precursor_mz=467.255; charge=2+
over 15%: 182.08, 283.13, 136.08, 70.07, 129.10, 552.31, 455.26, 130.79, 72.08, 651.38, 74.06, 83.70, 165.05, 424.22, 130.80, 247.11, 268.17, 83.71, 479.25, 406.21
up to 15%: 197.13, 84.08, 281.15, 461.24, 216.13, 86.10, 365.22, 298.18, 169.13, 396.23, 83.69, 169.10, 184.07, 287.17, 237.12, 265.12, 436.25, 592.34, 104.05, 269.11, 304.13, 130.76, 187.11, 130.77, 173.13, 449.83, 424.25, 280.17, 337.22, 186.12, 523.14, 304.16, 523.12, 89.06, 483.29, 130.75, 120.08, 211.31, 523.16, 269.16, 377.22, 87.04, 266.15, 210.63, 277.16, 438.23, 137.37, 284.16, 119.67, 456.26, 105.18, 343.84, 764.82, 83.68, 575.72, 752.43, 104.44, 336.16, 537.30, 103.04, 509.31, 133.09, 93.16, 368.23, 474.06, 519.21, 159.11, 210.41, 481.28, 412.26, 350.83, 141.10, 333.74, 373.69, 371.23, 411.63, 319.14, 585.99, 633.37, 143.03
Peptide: SKAPAPVTY (99%)
Chemical formula: C43H68N10O13
Monoisotopic mass: 932.4967 Da
Bond coverage: 6 of 8
Protein match: AP-5 complex subunit mu-1 (AP5M1, Q9H0R1)
Taxon: Homo sapiens
Observed mass: 932.495 Da
Residues whose order the peaks leave open: S1-K2, P4-A5
Assigned peaks:
| m/z | ion |
|---|---|
| 70.07 | immonium P |
| 72.08 | immonium V |
| 74.06 | immonium T |
| 84.08 | immonium K-NH3 |
| 136.08 | immonium Y |
| 141.10 | AP-CO internal |
| 169.10 | AP internal |
| 169.13 | PV-CO internal |
| 182.08 | y1 |
| 197.13 | PV internal |
| 216.13 | b2 |
| 265.12 | y2-H2O |
| 266.15 | PAP internal |
| 268.17 | APV internal |
| 269.16 | b3-H2O |
| 280.17 | PVT-H2O internal |
| 283.13 | y2 |
| 287.17 | b3 |
| 298.18 | PVT internal |
| 365.22 | PAPV internal |
| 368.23 | KAPA internal |
| 438.23 | b5-NH3 |
| 455.26 | b5 |
| 461.24 | y4-H2O |
| 479.25 | y4 |
| 552.31 | b6 |
| 633.37 | b7-H2O |
| 651.38 | b7 |
| 752.43 | b8 |

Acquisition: The sample was obtained from Homo sapiens. Recorded for this sample: strain: Fibro-iPSC; material: cells; treatment: interferon gamma; dose: 40 ng/mL; time: 72 hours; extract: MHC class I immunoprecipitation (W6/32). Protease digestion: not performed. The peptides were measured on Q Exactive HF.